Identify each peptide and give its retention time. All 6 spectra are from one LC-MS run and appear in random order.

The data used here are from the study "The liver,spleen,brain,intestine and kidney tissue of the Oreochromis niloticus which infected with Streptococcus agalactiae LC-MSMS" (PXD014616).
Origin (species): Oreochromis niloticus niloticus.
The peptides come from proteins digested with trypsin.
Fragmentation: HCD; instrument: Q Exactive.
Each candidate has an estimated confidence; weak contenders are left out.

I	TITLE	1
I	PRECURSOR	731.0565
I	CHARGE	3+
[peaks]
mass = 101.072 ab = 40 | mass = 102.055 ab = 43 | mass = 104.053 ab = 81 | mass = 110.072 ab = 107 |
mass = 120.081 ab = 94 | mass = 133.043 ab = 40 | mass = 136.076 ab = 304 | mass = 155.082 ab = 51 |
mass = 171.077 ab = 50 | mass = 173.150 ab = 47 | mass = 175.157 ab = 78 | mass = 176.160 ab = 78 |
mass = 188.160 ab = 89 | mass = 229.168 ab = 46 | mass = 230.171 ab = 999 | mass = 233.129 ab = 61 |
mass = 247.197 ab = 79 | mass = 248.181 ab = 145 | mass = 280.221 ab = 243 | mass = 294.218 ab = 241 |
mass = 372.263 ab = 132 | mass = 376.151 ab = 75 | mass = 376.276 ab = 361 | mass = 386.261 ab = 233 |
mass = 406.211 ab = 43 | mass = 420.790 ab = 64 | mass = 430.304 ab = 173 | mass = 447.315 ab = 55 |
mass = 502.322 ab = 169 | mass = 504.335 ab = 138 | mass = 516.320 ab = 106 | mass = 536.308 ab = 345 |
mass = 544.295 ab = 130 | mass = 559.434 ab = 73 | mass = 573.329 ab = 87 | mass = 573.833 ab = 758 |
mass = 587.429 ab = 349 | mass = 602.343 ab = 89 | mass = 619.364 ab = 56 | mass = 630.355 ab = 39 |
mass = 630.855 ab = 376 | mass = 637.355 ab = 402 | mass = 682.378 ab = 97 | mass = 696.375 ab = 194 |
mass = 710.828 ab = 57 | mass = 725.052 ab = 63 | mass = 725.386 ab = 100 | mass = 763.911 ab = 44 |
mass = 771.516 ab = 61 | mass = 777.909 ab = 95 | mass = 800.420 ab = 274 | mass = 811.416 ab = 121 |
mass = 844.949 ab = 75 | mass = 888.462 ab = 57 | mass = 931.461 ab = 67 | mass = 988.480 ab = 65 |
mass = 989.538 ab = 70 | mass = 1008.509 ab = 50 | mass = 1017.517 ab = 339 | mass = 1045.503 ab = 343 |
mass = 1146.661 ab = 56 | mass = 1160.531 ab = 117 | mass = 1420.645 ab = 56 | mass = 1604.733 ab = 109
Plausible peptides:
  (tmt)-K(tmt)PSPYDGGMYTC(cam)K(tmt) - 99%
Fragment matches:
- 376.276: y1 +K(tmt)
- 536.308: y2 +C(cam)
- 637.355: y3 +T
- 800.420: y4 +Y
- 931.461: y5 +M
- 988.480: y6 +G
- 1045.503: y7 +G
- 1160.531: y8 +D
- 1420.645: y10 +PY
- 710.828: y10^2
- 1604.733: y12 +PS
- 587.429: b1 +(tmt)-K(tmt)
- 294.218: b1^2
- 771.516: b3 +PS
- 386.261: b3^2
- 516.320: b5^2 +PY
- 1146.661: b6 +D
- 573.833: b6^2
- 602.343: b7^2 +G
- 630.855: b8^2 +G
- 696.375: b9^2 +M
- 777.909: b10^2 +Y
- 559.434: a1
- 725.052: parent-18^3
- 725.386: parent-17^3
- 376.151: int PYD
- 104.053: imm M
- 133.043: imm C(cam)
- 136.076: imm Y
- 230.171: tag ion
Recorded at 42.0 min

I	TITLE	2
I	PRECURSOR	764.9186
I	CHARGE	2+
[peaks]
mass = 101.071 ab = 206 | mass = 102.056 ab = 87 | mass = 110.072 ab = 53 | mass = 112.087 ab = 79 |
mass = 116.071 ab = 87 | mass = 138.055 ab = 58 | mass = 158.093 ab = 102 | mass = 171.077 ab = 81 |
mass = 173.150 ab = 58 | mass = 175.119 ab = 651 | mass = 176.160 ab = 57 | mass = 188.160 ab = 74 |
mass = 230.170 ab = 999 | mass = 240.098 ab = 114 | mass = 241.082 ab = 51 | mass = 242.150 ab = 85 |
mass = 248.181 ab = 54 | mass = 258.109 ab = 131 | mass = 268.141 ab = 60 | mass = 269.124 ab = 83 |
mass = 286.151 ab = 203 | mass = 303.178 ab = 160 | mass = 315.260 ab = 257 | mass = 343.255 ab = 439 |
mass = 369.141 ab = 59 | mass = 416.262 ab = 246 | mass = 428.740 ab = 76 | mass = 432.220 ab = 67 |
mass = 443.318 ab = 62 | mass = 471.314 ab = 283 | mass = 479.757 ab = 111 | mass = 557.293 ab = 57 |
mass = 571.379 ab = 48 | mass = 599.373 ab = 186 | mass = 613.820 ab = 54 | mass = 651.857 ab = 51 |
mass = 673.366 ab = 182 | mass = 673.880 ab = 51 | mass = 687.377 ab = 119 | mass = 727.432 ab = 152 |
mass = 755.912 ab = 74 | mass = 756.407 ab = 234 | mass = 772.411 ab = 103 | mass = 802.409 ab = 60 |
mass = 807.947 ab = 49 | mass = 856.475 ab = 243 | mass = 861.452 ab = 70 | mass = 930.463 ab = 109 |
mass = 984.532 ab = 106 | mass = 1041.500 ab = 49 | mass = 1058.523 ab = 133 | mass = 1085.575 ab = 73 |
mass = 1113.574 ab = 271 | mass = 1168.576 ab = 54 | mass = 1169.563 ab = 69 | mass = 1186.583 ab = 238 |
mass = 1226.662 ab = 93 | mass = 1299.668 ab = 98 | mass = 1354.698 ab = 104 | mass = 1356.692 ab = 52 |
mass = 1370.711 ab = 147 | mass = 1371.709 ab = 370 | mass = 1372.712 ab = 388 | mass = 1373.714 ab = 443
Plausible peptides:
  (tmt)-LQQQEQEIQR - 99%
Fragment matches:
- 175.119: y1 +R
- 303.178: y2 +Q
- 416.262: y3 +I
- 673.366: y5 +QE
- 802.409: y6 +E
- 930.463: y7 +Q
- 1058.523: y8 +Q
- 1186.583: y9 +Q
- 343.255: b1 +(tmt)-L
- 471.314: b2 +Q
- 599.373: b3 +Q
- 727.432: b4 +Q
- 856.475: b5 +E
- 984.532: b6 +Q
- 1113.574: b7 +E
- 1226.662: b8 +I
- 158.093: y1-17
- 286.151: y2-17
- 1041.500: y8-17
- 1168.576: y9-18
- 1169.563: y9-17
- 315.260: a1
- 443.318: a2
- 571.379: a3
- 1085.575: a7
- 755.912: parent-18^2
- 756.407: parent-17^2
- 240.098: int QE-18
- 242.150: int IQ
- 258.109: int QE
- 101.071: imm Q
- 102.056: imm E
- 112.087: imm R-17
- 230.170: tag ion
Recorded at 32.9 min

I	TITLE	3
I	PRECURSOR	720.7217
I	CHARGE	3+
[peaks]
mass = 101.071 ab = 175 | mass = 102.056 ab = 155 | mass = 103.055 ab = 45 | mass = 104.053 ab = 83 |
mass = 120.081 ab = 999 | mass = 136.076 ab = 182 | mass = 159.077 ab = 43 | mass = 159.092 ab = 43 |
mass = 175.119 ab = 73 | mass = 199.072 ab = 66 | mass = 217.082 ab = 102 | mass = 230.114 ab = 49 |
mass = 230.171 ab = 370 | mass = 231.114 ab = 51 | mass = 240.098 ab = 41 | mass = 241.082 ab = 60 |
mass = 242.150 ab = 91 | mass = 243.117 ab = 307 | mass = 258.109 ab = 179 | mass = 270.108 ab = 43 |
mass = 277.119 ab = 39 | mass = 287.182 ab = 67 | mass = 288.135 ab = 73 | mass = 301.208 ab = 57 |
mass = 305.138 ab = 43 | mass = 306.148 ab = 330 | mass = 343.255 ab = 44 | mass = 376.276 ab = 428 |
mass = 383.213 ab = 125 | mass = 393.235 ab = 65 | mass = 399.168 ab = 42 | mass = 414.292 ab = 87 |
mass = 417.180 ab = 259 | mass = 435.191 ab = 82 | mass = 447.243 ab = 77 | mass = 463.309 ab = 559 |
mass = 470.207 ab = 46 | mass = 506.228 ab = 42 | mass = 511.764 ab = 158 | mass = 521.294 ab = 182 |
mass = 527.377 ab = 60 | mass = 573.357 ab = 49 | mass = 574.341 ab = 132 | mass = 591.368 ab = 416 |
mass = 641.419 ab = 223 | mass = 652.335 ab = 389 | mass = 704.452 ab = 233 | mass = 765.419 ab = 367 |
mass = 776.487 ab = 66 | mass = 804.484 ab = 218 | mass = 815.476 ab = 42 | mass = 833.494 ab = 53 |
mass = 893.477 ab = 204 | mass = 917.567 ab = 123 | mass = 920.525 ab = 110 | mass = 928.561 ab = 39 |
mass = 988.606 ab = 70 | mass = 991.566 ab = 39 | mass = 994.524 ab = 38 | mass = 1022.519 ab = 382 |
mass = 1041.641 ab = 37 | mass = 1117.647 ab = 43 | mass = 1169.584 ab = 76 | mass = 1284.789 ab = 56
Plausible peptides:
  (tmt)-YQMLQEFASELQSK(tmt) - 99%
Fragment matches:
- 376.276: y1 +K(tmt)
- 463.309: y2 +S
- 591.368: y3 +Q
- 704.452: y4 +L
- 833.494: y5 +E
- 920.525: y6 +S
- 991.566: y7 +A
- 393.235: b1 +(tmt)-Y
- 521.294: b2 +Q
- 652.335: b3 +M
- 765.419: b4 +L
- 893.477: b5 +Q
- 1022.519: b6 +E
- 1169.584: b7 +F
- 573.357: y3-18
- 574.341: y3-17
- 287.182: y3-18^2
- 994.524: a6
- 159.077: int AS
- 199.072: int SE-18
- 217.082: int SE
- 230.114: int QE-28
- 240.098: int QE-18
- 242.150: int LQ
- 258.109: int QE
- 277.119: int EF
- 435.191: int EFAS
- 101.071: imm Q
- 102.056: imm E
- 104.053: imm M
- 120.081: imm F
- 136.076: imm Y
- 230.171: tag ion
Recorded at 88.4 min

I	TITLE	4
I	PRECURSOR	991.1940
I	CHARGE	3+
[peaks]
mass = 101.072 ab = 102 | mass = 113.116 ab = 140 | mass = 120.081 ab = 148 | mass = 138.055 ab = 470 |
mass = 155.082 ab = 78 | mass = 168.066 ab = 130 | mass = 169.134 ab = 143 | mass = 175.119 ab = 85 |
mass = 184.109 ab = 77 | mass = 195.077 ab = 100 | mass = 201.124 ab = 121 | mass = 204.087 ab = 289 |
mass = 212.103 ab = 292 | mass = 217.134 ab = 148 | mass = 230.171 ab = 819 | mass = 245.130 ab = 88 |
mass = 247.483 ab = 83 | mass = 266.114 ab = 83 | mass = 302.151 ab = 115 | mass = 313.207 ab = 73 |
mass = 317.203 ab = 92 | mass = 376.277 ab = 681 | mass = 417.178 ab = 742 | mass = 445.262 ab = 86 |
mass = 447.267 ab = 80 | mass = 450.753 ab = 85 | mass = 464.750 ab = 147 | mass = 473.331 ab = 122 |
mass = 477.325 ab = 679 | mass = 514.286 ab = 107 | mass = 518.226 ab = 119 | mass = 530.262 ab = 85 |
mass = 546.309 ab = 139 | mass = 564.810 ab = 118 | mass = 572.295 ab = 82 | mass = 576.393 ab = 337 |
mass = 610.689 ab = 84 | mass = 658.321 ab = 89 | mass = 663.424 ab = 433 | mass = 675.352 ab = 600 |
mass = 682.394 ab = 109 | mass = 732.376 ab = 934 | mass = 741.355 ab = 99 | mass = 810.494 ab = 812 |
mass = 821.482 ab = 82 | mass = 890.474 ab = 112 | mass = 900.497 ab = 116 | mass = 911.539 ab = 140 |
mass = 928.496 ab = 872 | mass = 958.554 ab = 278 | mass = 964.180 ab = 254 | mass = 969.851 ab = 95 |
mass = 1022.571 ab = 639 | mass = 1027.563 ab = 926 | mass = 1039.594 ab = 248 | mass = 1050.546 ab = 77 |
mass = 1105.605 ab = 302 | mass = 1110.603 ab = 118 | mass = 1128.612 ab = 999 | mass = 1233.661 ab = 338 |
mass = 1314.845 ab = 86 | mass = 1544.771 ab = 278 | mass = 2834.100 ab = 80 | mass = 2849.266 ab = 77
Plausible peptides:
  (tmt)-SQTEGPVVTPFGDIQM(ox)QTFSVTK(tmt) - 99%
Fragment matches:
- 376.277: y1 +K(tmt)
- 477.325: y2 +T
- 576.393: y3 +V
- 663.424: y4 +S
- 810.494: y5 +F
- 911.539: y6 +T
- 1039.594: y7 +Q
- 317.203: b1 +(tmt)-S
- 445.262: b2 +Q
- 546.309: b3 +T
- 675.352: b4 +E
- 732.376: b5 +G
- 928.496: b7 +PV
- 1027.563: b8 +V
- 1128.612: b9 +T
- 1544.771: b13
- 447.267: y6-18^2
- 1022.571: y7-17
- 658.321: b4-17
- 1110.603: b9-18
- 900.497: a7
- 969.851: parent-64^3
- 155.082: int GP
- 201.124: int VT
- 217.134: int PF-28
- 245.130: int PF
- 302.151: int PFG
- 417.178: int PFGD
- 530.262: int PFGDI
- 101.072: imm Q
- 120.081: imm F
- 230.171: tag ion
Recorded at 68.0 min

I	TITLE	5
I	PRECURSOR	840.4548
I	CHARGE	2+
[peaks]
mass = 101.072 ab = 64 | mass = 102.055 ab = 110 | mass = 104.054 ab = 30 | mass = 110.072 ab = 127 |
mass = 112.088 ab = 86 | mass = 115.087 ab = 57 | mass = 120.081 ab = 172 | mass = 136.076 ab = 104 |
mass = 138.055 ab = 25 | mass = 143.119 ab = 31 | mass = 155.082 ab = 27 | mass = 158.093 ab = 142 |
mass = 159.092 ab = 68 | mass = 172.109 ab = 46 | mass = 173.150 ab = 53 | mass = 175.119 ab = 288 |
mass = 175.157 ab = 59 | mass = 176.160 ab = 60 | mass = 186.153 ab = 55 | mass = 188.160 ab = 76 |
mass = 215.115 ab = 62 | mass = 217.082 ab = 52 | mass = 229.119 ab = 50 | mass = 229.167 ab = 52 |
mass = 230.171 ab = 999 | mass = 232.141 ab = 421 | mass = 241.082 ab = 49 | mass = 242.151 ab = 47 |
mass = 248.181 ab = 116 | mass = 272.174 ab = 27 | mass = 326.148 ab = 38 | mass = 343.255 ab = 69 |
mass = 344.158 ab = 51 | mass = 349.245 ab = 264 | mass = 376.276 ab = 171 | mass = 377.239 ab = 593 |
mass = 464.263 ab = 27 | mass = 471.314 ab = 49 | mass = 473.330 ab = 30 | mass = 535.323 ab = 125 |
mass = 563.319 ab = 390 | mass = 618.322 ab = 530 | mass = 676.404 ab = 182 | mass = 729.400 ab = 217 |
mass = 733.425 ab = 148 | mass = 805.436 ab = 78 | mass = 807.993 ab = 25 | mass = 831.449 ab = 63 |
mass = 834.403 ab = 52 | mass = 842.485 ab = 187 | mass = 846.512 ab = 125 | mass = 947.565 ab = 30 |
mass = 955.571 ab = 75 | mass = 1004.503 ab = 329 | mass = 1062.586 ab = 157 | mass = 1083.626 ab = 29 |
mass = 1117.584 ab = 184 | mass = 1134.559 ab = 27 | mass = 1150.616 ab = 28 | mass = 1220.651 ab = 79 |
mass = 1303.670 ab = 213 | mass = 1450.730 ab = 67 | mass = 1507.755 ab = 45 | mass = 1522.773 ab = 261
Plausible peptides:
  (tmt)-FWIGLTDSAVEGR - 99%
Fragment matches:
- 175.119: y1 +R
- 232.141: y2 +G
- 618.322: y6
- 834.403: y8 +TD
- 1004.503: y10 +GL
- 1117.584: y11 +I
- 1303.670: y12 +W
- 377.239: b1 +(tmt)-F
- 563.319: b2 +W
- 676.404: b3 +I
- 733.425: b4 +G
- 846.512: b5 +L
- 947.565: b6 +T
- 1062.586: b7 +D
- 1220.651: b9 +SA
- 158.093: y1-17
- 215.115: y2-17
- 344.158: y3-17
- 349.245: a1
- 535.323: a2
- 831.449: parent-18^2
- 217.082: int TD
- 229.119: int VE
- 102.055: imm E
- 112.088: imm R-17
- 120.081: imm F
- 159.092: imm W
- 230.171: tag ion
Recorded at 82.2 min

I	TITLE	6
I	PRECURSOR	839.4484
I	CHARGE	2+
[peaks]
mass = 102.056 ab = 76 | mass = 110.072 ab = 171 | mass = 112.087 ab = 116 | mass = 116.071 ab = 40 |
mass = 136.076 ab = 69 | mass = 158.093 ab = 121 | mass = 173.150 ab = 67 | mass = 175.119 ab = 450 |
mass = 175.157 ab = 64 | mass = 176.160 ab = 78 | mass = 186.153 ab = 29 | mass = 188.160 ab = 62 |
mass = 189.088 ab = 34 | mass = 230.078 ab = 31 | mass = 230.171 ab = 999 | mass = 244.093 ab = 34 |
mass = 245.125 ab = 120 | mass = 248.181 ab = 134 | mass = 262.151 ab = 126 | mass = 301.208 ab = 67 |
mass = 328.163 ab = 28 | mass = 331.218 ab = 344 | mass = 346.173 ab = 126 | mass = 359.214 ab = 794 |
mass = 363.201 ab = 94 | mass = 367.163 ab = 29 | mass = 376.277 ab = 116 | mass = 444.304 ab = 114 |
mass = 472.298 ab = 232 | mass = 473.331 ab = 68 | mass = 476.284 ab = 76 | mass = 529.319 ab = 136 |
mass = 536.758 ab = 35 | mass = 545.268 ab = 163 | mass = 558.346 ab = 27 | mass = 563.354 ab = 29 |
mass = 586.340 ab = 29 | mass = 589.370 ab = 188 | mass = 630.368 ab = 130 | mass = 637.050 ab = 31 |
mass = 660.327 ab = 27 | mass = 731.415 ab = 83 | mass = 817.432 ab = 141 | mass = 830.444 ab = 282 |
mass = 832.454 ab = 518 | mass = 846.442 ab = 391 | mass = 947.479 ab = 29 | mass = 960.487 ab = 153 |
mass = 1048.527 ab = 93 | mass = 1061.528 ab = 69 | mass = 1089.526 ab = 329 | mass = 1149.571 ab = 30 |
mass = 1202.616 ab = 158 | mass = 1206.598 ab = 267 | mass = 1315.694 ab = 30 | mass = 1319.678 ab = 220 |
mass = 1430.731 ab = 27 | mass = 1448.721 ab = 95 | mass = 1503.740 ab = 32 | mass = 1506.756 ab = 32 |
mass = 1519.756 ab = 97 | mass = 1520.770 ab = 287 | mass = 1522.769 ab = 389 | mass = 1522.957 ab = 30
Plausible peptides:
  (tmt)-ELGTTDNEILTSR - 99%
Fragment matches:
- 175.119: y1 +R
- 262.151: y2 +S
- 363.201: y3 +T
- 476.284: y4 +L
- 589.370: y5 +I
- 832.454: y7 +NE
- 947.479: y8 +D
- 1048.527: y9 +T
- 1149.571: y10 +T
- 1206.598: y11 +G
- 1319.678: y12 +L
- 359.214: b1 +(tmt)-E
- 472.298: b2 +L
- 529.319: b3 +G
- 630.368: b4 +T
- 731.415: b5 +T
- 846.442: b6 +D
- 960.487: b7 +N
- 1089.526: b8 +E
- 1202.616: b9 +I
- 1315.694: b10 +L
- 158.093: y1-17
- 245.125: y2-17
- 346.173: y3-17
- 331.218: a1
- 444.304: a2
- 1061.528: a8
- 830.444: parent-18^2
- 189.088: int TS
- 230.078: int DN
- 244.093: int NE
- 102.056: imm E
- 112.087: imm R-17
- 230.171: tag ion
Recorded at 49.0 min